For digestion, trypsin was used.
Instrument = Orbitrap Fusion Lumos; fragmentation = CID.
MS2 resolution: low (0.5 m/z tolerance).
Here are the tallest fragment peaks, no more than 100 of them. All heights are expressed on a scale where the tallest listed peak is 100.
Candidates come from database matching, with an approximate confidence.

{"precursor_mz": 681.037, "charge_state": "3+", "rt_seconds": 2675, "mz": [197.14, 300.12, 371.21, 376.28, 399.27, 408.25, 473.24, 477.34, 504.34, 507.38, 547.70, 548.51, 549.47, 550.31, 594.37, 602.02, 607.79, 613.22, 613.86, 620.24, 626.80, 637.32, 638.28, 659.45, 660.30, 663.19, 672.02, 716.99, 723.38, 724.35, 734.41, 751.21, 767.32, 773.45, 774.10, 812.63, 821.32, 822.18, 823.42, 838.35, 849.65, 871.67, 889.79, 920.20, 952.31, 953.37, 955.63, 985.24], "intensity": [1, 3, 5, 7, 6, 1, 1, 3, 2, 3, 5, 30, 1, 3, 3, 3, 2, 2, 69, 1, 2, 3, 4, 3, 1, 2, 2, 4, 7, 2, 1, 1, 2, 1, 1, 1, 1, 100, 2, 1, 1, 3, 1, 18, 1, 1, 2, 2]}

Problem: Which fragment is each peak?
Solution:
  822.18 y13^2
  613.86 y15^3
  548.51 y13^3
  920.20 y15^2
  376.28 y1
  399.27 b4
  371.21 a4
  716.99 y11^2
  638.28 b12-18^2
  477.34 y2
  871.67 y14^2
  602.02 y9^2
  300.12 b3

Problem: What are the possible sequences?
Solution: {"MAPVPLDDSNRPASLTK[TMT6plex]": "very high"}

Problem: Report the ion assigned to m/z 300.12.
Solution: For m/z 300.12, the assignment is b3: the first 3 residues (MAP), charge 1+.

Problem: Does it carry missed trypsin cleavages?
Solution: Missed cleavages: none.

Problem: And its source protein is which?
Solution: Bcl-2-associated transcription factor 1 (BCLAF1, Q9NYF8), residues 551 to 567.

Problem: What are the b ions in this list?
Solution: b3 and b4.